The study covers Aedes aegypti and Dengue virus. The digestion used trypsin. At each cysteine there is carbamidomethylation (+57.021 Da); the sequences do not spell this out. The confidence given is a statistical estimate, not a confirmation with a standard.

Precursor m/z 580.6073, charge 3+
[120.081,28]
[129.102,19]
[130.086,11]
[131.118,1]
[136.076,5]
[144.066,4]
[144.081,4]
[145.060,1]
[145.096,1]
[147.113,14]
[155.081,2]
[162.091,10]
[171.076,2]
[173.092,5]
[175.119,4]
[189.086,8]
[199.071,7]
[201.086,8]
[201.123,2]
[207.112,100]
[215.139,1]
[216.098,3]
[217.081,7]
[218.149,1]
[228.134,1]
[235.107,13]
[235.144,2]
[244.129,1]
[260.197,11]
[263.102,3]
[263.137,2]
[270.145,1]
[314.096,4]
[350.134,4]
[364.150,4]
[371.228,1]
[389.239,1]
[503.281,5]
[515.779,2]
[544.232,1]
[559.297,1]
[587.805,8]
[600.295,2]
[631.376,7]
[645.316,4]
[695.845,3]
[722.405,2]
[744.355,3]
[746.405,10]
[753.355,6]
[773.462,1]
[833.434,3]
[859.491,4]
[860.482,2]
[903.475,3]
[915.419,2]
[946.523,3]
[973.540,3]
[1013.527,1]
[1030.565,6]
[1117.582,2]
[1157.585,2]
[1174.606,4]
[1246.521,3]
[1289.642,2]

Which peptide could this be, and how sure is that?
{"SFDTDGSGNIDKNELK": "99%"}

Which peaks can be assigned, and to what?
y1 = 147.113, y2 = 260.197, y3 = 389.239, y4 = 503.281, y5 = 631.376, y6 = 746.405, y7 = 859.491, y8 = 973.540, y9++ = 515.779, y10 = 1117.582, y10++ = 559.297, y11 = 1174.606, y11++ = 587.805, y12 = 1289.642, y12++ = 645.316, y13++ = 695.845, y14++ = 753.355, b2 = 235.107, b3 = 350.134, y1-H2O = 129.102, y1-NH3 = 130.086, y3-H2O = 371.228, y9-NH3 = 1013.527, y11-NH3 = 1157.585, y14-H2O++ = 744.355, a2 = 207.112, internal GS = 145.060, internal DT-CO = 189.086, internal DT-H2O = 199.071, internal DT = 217.081, internal NI = 228.134, internal DK = 244.129, internal FD = 263.102, internal FDT = 364.150, immonium F = 120.081

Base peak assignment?
m/z 207.112 represents a2, namely the first 2 residues (SF), charge 1+, minus CO.

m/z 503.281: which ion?
At m/z 503.281 the ion is y4, which denotes the last 4 residues (NELK), charge 1+.

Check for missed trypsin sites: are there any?
1 left uncut: after K12.

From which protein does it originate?
Programmed cell death protein 6 (AaeL_AAEL005910, A0A1S4FBZ3, Aedes aegypti), residues 83 to 98.